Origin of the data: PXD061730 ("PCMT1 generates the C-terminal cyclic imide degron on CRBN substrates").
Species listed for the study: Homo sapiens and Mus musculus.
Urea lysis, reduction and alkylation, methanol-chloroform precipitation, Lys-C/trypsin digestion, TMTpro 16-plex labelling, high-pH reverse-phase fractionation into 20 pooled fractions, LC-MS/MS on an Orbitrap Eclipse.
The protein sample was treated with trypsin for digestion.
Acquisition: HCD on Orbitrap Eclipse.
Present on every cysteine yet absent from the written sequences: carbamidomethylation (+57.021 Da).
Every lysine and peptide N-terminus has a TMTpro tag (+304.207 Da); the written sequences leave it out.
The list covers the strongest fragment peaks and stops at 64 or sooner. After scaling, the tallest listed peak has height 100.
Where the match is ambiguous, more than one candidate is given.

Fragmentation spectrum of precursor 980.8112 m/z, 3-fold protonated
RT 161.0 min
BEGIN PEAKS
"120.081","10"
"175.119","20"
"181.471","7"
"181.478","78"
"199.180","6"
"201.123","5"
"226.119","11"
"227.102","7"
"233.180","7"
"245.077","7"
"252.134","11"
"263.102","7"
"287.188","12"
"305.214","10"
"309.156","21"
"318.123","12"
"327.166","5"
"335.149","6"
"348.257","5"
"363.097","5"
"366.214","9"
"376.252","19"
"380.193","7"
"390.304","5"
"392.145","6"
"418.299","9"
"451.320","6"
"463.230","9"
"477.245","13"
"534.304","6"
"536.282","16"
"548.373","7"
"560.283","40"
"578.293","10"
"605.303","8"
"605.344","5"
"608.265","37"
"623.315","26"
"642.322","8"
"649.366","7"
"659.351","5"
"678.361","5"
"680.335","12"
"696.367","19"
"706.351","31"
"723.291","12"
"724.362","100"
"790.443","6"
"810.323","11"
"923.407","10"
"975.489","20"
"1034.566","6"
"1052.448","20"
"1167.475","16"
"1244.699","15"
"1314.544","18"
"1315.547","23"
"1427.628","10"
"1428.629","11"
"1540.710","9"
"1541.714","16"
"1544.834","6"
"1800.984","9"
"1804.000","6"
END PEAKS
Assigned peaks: 175.119 (y1); 335.149 (y2); 608.265 (y4); 723.291 (y5); 810.323 (y6); 923.407 (y7); 1052.448 (y8); 1167.475 (y9); 1314.544 (y10); 1427.628 (y11); 1540.710 (y12); 376.252 (b1); 536.282 (b2); 623.315 (b3); 724.362 (b4); 975.489 (b7); 318.123 (y2-17); 605.303 (b3-18); 706.351 (b4-18); 348.257 (a1); 696.367 (a4); 201.123 (TV internal); 226.119 (PQ internal); 245.077 (DE internal); 252.134 (PPG internal); 263.102 (FD internal); 309.156 (PQT-18 internal); 327.166 (PQT internal); 363.097 (SDC internal); 380.193 (PGPQ internal); 392.145 (FDE internal); 477.245 (PPGPQ internal); 578.293 (PPGPQT internal); 120.081 (Imm-F); 305.214 (cleaved tag); 1315.547 (y10 isotope); 1428.629 (y11 isotope); 1541.714 (y12 isotope)
Candidate: ACSTPPGPQTVLIFDELSDCLCR
Conf.: high
Other contenders: nothing close
Mods: only the fixed ones
Theoretical neutral mass: 2939.4152 Da
Precursor mass error: -1.2 ppm
Share of listed intensity explained: 67%
Bond coverage: 16 of 22
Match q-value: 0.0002
Protein match: Mitochondrial intermediate peptidase (Mipep, A6H611)
Residues: 93-115
Protein's organism: Mus musculus